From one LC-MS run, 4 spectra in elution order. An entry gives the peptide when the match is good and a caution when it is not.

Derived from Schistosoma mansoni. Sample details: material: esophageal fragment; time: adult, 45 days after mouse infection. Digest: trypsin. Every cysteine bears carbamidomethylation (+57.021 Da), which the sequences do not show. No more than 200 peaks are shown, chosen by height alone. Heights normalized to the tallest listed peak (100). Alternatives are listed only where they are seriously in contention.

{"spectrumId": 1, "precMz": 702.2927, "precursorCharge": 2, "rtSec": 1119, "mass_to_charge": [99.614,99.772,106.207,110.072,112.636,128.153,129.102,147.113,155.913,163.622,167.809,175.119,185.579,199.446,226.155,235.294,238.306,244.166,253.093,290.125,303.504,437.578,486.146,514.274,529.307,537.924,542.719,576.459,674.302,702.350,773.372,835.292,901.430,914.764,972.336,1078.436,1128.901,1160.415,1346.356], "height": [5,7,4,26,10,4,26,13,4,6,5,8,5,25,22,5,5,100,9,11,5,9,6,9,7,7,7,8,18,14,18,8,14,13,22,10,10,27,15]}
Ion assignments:
- 147.113: y1
- 244.166: y2
- 1078.436: y9
- 1160.415: b10
- 129.102: y1-H2O
- 226.155: y2-H2O
- 110.072: imm(H)
Best match: STHDSDECIDPK (moderate)
Neutral mass: 1402.571 Da

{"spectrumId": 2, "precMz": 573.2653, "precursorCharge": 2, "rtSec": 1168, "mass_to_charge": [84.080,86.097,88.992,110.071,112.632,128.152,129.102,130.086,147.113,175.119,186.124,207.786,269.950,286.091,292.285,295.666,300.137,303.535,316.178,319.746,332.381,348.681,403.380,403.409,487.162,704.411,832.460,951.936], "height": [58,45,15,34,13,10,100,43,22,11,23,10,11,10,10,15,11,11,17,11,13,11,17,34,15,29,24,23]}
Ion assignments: none made
Best match: no reliable match
Neutral mass: 1144.516 Da

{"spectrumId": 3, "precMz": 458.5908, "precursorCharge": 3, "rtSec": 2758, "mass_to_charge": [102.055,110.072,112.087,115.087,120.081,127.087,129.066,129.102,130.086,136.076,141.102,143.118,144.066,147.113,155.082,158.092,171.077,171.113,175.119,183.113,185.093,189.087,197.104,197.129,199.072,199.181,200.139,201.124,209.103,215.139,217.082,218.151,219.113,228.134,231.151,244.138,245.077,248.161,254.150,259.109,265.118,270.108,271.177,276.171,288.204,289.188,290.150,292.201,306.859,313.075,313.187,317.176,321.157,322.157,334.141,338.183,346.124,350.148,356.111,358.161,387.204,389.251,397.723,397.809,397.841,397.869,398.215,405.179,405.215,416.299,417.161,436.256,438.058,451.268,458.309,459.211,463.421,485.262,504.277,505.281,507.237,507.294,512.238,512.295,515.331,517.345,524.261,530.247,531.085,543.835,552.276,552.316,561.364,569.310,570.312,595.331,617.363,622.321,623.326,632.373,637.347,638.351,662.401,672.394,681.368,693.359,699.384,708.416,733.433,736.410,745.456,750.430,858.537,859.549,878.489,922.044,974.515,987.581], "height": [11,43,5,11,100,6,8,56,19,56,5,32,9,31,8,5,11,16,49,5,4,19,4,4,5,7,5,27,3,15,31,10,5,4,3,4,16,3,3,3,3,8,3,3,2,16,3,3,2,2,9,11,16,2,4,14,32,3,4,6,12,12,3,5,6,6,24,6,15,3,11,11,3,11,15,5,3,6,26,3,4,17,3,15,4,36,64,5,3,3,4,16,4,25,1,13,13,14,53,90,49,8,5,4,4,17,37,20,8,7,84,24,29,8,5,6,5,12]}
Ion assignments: none made
Best match: no reliable match
Neutral mass: 1372.751 Da

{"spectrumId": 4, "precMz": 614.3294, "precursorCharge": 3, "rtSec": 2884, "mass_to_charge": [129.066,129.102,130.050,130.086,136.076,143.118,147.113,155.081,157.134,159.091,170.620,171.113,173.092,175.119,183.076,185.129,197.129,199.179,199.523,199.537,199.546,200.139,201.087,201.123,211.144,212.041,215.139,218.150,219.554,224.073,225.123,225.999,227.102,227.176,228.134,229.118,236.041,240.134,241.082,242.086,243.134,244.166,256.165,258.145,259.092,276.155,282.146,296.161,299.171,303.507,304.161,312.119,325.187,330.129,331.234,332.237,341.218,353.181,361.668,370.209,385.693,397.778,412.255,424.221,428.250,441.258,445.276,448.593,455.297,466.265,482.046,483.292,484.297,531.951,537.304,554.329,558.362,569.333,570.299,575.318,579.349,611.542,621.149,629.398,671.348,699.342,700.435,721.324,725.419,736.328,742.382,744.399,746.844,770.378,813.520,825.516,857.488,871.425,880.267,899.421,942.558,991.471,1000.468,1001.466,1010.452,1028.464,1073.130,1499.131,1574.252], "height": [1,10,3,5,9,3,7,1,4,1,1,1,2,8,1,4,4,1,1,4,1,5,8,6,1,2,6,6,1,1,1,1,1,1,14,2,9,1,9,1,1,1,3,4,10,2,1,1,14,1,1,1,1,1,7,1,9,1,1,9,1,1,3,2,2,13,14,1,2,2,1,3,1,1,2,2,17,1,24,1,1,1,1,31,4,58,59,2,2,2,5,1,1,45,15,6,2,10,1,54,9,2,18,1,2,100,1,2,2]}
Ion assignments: none made
Best match: no peptide assigned
Neutral mass: 1839.966 Da